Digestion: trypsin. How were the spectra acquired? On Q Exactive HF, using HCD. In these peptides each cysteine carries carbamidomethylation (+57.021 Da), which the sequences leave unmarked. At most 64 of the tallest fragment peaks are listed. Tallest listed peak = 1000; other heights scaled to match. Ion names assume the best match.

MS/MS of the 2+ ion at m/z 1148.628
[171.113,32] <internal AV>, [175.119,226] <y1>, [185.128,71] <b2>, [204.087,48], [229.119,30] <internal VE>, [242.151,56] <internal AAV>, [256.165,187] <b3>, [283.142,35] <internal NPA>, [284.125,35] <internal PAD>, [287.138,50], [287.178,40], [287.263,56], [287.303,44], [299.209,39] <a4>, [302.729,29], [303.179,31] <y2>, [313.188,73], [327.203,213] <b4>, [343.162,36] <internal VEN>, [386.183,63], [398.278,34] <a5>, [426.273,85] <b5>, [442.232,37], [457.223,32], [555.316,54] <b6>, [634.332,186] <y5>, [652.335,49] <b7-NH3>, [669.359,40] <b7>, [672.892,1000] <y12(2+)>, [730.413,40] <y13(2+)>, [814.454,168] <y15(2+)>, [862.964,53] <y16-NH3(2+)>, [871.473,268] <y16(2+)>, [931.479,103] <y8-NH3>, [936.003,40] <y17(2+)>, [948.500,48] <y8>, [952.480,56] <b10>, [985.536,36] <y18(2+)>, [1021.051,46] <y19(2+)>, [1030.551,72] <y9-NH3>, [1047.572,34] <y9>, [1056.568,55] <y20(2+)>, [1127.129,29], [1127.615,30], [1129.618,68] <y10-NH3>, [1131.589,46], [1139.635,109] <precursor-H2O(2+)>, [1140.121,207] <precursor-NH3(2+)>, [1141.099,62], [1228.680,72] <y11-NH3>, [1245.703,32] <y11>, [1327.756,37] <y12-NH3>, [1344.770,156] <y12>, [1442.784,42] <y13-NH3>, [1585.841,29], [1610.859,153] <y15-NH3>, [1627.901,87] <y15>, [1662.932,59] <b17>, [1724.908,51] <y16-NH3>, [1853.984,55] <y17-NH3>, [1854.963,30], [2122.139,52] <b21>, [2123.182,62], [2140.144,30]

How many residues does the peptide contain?
Its length is 22 residues.

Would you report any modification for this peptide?
No, none.

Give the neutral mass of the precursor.
2295.241 Da = 2 × (m/z − 1.00728).

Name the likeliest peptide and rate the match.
{"AIAAVENPADVVVVSARPYAQR": "99%"}

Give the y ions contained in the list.
y1, y2, y5, y8, y9, y11, y12, y13, y15, y16, y17, y18, y19 and y20.

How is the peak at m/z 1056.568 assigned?
The annotation at m/z 1056.568 is y20(2+), which stands for the last 20 residues (AAVENPADVVVVSARPYAQR), charge 2+.

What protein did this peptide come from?
Small ribosomal subunit protein uS2 (rps-0, P46769, Caenorhabditis elegans), residues 64 to 85.